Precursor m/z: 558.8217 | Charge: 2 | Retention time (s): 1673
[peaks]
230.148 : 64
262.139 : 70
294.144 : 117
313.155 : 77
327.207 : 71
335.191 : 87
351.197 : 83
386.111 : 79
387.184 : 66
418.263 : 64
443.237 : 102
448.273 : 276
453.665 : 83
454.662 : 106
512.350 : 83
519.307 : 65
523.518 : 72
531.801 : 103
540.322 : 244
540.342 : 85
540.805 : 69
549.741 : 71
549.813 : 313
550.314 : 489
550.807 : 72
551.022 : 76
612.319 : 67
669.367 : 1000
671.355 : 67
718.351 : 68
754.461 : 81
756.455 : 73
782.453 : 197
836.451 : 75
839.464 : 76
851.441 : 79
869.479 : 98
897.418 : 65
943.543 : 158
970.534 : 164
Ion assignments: {"y2-H2O": 230.148, "b2": 327.207, "y3": 335.191, "y4": 448.273, "b4": 540.322, "precursor-H2O++": 549.813, "b5": 669.367, "b6": 782.453, "b7": 869.479, "b8": 970.534}
Peptide call: [+57.0215]-RINVELSTK (confidence 60%)

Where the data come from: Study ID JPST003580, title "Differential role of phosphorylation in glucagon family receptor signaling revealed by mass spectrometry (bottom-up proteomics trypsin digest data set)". organism=Homo sapiens. Sample details: strain: FreeStyle 293-F; material: cells; treatment: biotinylated GCGR antagonist; dose: 1 µM; time: 10 min. Digested with trypsin.